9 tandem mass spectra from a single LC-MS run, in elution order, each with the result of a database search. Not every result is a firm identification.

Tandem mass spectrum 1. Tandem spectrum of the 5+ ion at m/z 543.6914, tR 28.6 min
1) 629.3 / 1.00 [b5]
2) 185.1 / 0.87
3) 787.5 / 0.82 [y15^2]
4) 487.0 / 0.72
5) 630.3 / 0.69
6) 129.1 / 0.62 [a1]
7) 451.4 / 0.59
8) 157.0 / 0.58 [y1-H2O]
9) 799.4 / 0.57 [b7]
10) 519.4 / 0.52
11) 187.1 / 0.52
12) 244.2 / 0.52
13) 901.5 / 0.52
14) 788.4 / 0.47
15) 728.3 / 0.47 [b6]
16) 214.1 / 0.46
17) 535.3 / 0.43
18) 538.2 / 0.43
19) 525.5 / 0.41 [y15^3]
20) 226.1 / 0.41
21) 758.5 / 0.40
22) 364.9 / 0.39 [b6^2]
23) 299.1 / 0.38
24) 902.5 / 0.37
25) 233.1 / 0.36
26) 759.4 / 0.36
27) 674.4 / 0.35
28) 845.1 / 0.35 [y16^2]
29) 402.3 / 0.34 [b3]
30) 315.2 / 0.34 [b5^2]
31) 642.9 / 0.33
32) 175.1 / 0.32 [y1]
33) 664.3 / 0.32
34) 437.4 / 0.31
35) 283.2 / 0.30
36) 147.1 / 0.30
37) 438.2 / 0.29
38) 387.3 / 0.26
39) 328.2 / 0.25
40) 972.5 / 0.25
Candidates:
* RNMINVALNN[Deamidated]GTLQHPVKGVHTGSR - leaning, 80%

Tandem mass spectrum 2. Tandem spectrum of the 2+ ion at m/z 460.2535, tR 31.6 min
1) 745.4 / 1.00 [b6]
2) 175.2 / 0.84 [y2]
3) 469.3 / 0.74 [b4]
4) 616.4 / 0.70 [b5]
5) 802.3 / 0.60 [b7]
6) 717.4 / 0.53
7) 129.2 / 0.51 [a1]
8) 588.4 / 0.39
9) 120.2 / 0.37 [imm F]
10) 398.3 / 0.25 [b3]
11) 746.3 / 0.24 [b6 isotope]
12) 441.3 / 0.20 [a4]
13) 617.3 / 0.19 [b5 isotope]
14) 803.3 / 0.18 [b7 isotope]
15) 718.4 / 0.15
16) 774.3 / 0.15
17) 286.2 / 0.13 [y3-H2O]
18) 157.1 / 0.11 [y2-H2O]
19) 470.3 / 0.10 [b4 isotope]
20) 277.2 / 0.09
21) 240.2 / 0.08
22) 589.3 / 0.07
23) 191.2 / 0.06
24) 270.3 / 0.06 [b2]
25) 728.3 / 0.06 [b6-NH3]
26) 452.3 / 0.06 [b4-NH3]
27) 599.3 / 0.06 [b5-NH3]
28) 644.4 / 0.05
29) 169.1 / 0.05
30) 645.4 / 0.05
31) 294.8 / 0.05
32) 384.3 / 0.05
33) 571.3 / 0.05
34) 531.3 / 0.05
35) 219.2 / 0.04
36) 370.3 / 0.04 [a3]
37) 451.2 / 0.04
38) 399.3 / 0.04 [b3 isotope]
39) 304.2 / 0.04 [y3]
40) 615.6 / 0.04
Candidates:
* RLQAFEGV - confident, 99%
Mods: none
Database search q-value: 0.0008
Specificity: one end was not made by the enzyme

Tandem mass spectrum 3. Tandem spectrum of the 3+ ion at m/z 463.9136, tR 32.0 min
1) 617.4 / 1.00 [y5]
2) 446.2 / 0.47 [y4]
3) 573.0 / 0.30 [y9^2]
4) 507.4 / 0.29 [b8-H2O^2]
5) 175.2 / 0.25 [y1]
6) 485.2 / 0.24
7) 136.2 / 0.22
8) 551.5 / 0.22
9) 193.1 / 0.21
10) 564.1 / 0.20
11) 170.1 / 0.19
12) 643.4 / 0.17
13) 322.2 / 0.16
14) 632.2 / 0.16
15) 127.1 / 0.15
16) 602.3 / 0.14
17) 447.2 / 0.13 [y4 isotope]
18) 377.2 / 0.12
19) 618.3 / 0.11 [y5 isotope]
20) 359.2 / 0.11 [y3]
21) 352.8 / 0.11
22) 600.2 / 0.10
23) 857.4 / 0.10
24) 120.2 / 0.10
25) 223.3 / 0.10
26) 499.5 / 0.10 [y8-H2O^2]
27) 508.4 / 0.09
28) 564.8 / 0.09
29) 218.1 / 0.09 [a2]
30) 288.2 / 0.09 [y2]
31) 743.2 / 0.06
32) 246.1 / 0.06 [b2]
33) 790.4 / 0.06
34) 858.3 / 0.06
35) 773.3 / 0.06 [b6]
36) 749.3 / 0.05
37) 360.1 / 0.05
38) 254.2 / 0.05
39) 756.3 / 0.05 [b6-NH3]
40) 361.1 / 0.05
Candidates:
* NMERELK[Carbamyl]SAIR - fairly confident, 90%
Mods: carbamylation on K7
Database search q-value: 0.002

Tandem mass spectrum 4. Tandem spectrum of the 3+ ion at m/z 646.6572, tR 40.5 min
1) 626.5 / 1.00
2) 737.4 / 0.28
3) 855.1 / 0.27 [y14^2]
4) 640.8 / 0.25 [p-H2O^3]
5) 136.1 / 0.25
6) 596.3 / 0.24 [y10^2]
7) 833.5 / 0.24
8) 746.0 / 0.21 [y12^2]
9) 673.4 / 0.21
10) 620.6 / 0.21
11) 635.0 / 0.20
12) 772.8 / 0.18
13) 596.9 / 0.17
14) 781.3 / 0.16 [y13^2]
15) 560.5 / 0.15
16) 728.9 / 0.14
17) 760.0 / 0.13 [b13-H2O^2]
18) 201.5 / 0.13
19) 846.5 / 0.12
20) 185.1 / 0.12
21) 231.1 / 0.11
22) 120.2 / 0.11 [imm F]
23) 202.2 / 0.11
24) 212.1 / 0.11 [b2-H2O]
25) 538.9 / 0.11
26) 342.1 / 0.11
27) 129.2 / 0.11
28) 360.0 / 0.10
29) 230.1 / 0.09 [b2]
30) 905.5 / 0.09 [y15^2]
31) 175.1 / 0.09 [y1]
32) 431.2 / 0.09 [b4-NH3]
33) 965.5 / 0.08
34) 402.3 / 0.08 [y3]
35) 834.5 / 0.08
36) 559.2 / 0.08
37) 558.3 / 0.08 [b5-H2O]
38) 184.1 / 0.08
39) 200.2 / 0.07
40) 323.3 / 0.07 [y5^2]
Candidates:
* QTFAQK[Carbamyl]AQAFEQDRAR - fairly confident, 90%
Mods: carbamylation on K6
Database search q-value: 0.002

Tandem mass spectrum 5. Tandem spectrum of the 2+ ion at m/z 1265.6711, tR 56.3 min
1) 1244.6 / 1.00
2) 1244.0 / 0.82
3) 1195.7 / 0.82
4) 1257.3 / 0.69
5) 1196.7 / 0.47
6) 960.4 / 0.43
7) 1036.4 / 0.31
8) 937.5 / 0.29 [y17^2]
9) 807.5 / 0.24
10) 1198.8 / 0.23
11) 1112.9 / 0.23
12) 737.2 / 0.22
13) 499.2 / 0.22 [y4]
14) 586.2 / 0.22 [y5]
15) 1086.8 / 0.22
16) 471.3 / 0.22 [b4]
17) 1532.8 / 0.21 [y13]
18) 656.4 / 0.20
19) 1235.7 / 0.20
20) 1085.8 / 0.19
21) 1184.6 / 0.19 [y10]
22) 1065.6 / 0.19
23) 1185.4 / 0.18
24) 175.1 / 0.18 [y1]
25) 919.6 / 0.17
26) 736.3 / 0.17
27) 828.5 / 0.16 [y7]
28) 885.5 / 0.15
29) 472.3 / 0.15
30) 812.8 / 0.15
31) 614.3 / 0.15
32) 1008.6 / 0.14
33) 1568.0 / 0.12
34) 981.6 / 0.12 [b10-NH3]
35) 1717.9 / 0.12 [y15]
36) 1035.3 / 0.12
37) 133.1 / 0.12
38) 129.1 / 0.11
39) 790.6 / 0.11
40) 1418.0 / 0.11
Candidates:
* K[Carbamyl]TVVADGVGQGYKEVQEISPNLR - doubtful, 30%

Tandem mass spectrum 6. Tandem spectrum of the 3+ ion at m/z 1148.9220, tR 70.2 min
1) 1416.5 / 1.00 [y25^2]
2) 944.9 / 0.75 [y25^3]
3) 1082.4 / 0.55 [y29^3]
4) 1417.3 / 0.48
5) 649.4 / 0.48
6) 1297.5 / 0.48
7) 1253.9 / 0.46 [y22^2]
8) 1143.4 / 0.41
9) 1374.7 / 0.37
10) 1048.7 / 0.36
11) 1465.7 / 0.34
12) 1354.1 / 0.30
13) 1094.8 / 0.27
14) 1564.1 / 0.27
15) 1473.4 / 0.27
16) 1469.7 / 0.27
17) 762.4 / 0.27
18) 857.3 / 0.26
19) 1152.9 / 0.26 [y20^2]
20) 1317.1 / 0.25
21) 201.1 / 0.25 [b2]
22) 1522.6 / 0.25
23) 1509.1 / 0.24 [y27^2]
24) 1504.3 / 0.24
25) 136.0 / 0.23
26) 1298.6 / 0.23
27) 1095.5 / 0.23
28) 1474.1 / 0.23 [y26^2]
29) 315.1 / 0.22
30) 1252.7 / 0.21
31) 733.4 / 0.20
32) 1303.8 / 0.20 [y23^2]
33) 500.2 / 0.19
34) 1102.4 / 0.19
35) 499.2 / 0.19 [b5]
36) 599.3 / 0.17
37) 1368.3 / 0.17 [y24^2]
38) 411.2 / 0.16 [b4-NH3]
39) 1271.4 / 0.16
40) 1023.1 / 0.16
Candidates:
* SLVQANPEVAMDSIVHMTQHISPTQ[Deamidated]RAEVVR - tentative, 45%
* SLVQANPEVAMDSIVHMTQHISPTQRAEVVR selected as M+1 - doubtful, 15%
* SLVQANPEVAMDSIVHMTQ[Deamidated]HISPTQRAEVVR - doubtful, 15%

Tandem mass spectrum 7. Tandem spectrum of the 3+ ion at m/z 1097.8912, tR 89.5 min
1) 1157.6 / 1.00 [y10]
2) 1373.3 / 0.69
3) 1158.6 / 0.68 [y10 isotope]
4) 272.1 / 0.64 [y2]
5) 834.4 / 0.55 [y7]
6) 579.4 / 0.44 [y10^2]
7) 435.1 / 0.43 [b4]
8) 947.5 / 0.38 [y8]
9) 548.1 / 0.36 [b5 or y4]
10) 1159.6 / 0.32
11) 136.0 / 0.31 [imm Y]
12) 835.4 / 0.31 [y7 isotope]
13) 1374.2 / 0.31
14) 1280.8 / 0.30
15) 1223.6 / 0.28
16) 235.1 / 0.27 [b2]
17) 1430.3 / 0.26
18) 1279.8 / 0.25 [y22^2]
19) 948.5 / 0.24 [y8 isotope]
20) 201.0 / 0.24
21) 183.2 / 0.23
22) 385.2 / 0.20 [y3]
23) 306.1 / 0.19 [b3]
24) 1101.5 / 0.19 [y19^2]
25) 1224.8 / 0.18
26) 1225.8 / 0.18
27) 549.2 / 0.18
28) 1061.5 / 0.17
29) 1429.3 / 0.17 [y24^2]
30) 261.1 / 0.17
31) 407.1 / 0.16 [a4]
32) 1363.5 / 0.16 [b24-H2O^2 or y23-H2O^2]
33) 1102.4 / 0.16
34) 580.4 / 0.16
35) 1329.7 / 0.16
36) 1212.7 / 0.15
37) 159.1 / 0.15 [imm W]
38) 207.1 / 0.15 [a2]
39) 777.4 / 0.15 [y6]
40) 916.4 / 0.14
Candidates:
* AYAEIWLDQEK[Acetyl]VATTDEEPILGQTYLPR - doubtful, 25%

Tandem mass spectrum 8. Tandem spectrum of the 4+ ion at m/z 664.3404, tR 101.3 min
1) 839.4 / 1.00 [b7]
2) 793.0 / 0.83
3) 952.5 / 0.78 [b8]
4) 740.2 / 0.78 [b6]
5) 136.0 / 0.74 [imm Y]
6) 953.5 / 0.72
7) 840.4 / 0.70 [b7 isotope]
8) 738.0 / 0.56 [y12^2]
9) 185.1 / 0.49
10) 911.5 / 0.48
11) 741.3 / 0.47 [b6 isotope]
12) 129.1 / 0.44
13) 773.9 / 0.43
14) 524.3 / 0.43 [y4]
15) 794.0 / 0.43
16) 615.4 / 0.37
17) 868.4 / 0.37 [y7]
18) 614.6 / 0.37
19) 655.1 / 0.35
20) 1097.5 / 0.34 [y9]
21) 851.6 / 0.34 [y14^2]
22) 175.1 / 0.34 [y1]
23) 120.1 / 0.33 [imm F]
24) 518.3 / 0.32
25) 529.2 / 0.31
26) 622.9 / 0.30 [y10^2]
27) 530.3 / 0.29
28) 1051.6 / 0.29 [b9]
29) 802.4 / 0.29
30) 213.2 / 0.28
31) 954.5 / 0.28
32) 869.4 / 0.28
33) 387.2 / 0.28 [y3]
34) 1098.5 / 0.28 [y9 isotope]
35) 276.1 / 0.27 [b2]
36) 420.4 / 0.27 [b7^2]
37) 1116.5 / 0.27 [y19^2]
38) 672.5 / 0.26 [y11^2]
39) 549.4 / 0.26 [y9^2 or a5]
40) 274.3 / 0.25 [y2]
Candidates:
* KFFPGYVLVQMVM[Oxidation]NDASWHLVR selected as M+1 - leaning, 75%
* KFFPGYVLVQ[Deamidated]MVM[Oxidation]NDASWHLVR - doubtful, 10%

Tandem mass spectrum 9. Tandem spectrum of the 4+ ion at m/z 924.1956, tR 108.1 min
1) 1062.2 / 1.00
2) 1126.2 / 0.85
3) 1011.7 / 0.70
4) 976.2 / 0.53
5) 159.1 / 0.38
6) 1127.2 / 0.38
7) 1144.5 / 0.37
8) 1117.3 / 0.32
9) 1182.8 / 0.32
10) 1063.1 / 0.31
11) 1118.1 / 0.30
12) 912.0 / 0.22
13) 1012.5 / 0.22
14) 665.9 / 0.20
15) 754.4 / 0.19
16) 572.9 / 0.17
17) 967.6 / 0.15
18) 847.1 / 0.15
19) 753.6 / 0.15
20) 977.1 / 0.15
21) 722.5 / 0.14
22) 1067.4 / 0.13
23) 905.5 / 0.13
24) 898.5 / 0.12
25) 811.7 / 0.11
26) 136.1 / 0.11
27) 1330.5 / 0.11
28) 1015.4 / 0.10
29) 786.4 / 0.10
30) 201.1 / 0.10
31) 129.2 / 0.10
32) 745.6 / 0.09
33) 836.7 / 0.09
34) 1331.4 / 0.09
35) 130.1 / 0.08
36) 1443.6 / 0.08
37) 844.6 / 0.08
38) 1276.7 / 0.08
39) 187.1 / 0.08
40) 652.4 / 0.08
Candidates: no reliable match

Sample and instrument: Protease: trypsin. Peptides were fragmented with HCD and the spectra were recorded on Orbitrap Fusion. Fragment tolerance: 0.5 m/z.